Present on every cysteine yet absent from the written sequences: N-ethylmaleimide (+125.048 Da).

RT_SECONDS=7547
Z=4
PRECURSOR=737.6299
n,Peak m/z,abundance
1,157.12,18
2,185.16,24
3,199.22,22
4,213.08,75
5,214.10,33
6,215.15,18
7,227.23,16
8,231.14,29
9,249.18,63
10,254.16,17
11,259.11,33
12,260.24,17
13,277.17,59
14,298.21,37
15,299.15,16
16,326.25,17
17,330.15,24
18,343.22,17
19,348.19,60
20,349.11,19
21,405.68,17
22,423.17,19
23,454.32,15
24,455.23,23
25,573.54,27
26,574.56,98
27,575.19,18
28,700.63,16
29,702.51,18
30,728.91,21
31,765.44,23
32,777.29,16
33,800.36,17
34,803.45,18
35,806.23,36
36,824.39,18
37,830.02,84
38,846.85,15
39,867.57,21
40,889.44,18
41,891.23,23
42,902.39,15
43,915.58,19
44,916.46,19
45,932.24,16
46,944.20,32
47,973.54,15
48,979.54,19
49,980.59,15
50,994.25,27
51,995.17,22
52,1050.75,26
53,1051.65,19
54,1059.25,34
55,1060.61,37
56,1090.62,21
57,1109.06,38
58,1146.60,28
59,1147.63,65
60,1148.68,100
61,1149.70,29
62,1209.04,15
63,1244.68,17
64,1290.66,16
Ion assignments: 157.12 = y(1)-H2O+, 249.18 = a(2)+, 259.11 = b(2)-H2O+, 277.17 = b(2)+, 330.15 = b(3)-H2O+, 348.19 = b(3)+, 423.17 = y(3)+, 765.44 = y(6)+, 777.29 = y(21)+++, 806.23 = y(22)+++, 846.85 = y(15)++, 902.39 = y(7)+, 915.58 = y(16)++, 944.20 = y(17)++, 1059.25 = y(19)++, 1090.62 = y(9)+, 1148.68 = b(22)++, 1209.04 = y(22)++, 1290.66 = y(11)+
Candidate sequences: {"[Acetyl]-SFAIASLVETGHLAAFSLTSHLNDTFR": "70%", "something else": "30%"}
Observed mass: 2946.490 Da

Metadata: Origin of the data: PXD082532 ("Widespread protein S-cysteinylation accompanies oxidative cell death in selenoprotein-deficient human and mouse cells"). Species in the dataset: Homo sapiens and Mus musculus. Conditions of this sample: extract: in-gel tryptic digest. Digested with trypsin. Spectra were recorded on Orbitrap Fusion Lumos using HCD fragmentation. The fragment scans are low resolution (about ±0.5 m/z).